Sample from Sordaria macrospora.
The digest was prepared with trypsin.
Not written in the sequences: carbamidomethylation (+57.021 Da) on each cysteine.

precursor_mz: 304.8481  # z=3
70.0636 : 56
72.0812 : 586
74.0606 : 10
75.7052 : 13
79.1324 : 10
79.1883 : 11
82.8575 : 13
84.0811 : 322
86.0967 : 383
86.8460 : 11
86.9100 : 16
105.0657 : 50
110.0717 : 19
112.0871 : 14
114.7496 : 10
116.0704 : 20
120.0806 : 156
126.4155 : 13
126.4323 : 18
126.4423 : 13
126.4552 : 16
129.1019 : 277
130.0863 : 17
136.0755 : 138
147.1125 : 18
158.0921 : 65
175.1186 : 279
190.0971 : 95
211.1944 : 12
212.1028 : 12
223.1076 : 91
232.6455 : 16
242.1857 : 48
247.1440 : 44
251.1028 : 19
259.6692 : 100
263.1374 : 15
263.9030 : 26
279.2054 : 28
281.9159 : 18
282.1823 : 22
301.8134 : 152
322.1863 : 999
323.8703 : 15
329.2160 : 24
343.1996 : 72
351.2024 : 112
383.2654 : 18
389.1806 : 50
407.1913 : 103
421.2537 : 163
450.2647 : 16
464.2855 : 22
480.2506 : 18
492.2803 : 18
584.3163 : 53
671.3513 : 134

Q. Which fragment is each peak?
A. y1+ (175.1186), y2+ (322.1863), y3+ (421.2537), y4+ (584.3163), y5+ (671.3513), b2+ (242.1857), b3+ (329.2160), b4+ (492.2803), y1-NH3+ (158.0921), a4+ (464.2855), internal SY-CO (223.1076), internal VF (247.1440), internal SY (251.1028), internal YV (263.1374), V immonium (72.0812), K-NH3 immonium (84.0811), L/I immonium (86.0967), R-NH3 immonium (112.0871), F immonium (120.0806), Y immonium (136.0755)

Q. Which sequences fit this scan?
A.
  LKSYVFR (confidence 0.99)

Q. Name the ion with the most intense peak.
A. The ion observed at m/z 322.1863 is y2+. It represents the last 2 residues (FR), charge 1+.

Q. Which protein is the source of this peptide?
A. proteasome endopeptidase complex (SMACR_04903, A0A8S8ZRG3), residues 228 to 234.